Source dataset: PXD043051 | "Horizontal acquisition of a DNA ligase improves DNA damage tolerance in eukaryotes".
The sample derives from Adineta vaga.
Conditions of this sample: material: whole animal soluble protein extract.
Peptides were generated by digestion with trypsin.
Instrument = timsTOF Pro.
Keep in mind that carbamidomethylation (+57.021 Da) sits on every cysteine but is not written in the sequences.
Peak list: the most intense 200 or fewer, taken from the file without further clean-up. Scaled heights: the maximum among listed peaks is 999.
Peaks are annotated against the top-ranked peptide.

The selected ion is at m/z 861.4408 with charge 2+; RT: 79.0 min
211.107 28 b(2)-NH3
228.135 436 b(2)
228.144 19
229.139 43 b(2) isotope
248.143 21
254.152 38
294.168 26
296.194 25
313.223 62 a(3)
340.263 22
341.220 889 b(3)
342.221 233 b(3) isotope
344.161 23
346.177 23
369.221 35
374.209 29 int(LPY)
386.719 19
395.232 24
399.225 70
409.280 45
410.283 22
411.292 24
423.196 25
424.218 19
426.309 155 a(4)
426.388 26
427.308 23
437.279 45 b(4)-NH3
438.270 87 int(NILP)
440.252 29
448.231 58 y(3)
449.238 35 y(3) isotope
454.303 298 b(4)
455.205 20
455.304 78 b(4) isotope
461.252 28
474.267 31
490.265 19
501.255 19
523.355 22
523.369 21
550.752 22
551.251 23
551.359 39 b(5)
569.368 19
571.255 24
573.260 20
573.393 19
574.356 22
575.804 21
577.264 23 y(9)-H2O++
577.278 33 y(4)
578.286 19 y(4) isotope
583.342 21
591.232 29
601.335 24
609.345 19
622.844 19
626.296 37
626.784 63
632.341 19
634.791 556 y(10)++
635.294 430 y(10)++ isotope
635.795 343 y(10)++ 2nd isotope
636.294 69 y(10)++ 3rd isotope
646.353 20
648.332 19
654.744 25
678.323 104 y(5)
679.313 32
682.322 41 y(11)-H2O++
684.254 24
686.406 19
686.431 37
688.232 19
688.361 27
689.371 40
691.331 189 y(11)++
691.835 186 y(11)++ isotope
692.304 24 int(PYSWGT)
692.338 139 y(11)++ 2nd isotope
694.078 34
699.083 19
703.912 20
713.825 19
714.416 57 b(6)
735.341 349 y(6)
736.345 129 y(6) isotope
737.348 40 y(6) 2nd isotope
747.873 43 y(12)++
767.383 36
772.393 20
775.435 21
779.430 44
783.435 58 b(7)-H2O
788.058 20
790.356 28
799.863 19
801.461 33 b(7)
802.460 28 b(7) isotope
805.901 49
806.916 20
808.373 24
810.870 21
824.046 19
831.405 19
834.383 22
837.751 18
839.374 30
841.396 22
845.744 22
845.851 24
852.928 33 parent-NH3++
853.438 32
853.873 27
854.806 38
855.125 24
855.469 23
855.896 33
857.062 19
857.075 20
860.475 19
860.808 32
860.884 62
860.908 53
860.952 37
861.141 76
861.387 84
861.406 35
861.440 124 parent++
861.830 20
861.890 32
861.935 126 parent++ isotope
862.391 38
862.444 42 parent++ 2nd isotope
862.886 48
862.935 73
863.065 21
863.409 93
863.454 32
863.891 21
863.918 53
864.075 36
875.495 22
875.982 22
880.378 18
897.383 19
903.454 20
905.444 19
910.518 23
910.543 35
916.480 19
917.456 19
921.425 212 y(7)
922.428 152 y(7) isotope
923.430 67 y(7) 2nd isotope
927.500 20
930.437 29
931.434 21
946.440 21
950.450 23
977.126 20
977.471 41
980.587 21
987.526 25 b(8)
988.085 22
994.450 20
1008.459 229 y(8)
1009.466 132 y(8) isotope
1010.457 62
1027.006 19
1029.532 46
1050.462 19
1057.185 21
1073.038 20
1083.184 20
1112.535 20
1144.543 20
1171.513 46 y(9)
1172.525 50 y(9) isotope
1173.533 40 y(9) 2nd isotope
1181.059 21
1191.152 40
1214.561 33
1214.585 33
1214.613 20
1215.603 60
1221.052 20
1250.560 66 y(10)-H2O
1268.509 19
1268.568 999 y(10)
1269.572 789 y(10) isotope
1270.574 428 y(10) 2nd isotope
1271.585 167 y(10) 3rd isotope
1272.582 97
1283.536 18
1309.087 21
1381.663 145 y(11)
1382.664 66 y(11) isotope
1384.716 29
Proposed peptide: LNILPYSWGTECLR (confidence 0.99)
Theoretical neutral mass: 1720.8607 Da; Mass error: +3.7 ppm; Share of listed intensity explained: 69%; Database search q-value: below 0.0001